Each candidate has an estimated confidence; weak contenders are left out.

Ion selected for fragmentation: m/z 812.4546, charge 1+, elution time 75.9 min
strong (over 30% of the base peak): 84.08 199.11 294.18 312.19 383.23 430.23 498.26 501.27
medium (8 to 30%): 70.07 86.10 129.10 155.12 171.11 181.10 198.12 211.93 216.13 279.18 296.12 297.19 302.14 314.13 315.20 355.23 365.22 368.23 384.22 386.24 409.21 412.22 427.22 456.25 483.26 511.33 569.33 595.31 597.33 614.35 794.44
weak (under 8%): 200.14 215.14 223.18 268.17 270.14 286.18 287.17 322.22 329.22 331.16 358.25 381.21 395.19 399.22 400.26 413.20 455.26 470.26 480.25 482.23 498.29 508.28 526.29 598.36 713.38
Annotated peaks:
| m/z | ion |
|---|---|
| 70.07 | imm P |
| 86.10 | imm L/I |
| 215.14 | y2 |
| 270.14 | TAP internal |
| 294.18 | y3-H2O |
| 312.19 | y3 |
| 365.22 | y4-H2O |
| 383.23 | y4 |
| 412.22 | b5-H2O |
| 430.23 | b5 |
| 483.26 | b6-H2O |
| 501.27 | b6 |
| 794.44 | parent-H2O |
Proposed peptides:
1) ALGSTAPPV (prob. 90%)
2) TPLSQPAV (prob. 5%)
Elemental formula: C36H61N9O12 | Mass error: +4.1 ppm | Cleavages seen: 3 of 8 | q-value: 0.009 | Taxon: Homo sapiens | Residues whose order the peaks leave open: A1-T5, P8-V9

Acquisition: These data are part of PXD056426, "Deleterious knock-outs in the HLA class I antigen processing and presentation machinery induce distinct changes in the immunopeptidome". Sampled organism(s): Homo sapiens. Conditions of this sample: strain: HAP1; material: cultured cells; extract: HLA class I immunopeptides (W6/32 immunoprecipitation). The analysis was done without digesting the sample with a protease. The instrument in this experiment was Q Exactive HF; ions were fragmented by HCD.